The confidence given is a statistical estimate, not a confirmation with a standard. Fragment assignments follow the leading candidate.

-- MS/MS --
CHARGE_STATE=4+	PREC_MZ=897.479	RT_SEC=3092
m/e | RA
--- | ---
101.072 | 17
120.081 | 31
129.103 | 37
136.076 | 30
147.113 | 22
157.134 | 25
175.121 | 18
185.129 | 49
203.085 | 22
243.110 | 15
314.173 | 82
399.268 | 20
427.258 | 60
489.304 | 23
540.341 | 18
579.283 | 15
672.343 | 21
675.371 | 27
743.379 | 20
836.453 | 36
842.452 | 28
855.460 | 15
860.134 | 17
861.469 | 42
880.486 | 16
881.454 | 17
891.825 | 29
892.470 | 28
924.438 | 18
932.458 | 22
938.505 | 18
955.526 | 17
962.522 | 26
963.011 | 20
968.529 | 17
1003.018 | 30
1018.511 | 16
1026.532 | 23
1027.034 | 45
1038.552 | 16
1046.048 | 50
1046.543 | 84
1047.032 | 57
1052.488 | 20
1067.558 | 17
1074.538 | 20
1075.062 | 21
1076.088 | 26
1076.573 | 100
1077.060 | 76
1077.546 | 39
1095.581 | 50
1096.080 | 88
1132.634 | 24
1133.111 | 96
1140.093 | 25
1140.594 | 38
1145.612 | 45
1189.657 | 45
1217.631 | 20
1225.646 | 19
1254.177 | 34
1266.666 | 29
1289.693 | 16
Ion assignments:
- Imm-Q, 101.07
- y1-H2O, 129.10
- y1, 147.11
- b2, 203.09
- y5, 489.30
- b6, 672.34
- y7, 675.37
- b7, 743.38
- b8, 842.45
- y9, 861.47
- y17^2+, 880.49
- b9-NH3, 938.51
- b9, 955.53
- b10-H2O, 1038.55
- y20^2+, 1046.05
- y20^2+ iso1, 1046.54
- y21^2+, 1095.58
- y21^2+ iso1, 1096.08
- y12, 1217.63
Ranking:
1. AMLQDIAVLTGGQVVSEDMGIKLENISVADLGTAK (0.90)
Elemental formula: C154H264N40O53S2 | Monoisotopic mass: 3585.8634 Da | Organism: Nitratidesulfovibrio vulgaris

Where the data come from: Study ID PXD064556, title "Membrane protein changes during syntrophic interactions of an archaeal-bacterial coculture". Species in the dataset: Nitratidesulfovibrio vulgaris str. Hildenborough and Methanococcus maripaludis S2. Sample details: material: whole cells; medium: CCMA medium, anaerobic, 37 °C; time: stationary phase. Enzymatic digestion was performed using trypsin. Fragmentation: HCD; instrument: Orbitrap Exploris 480.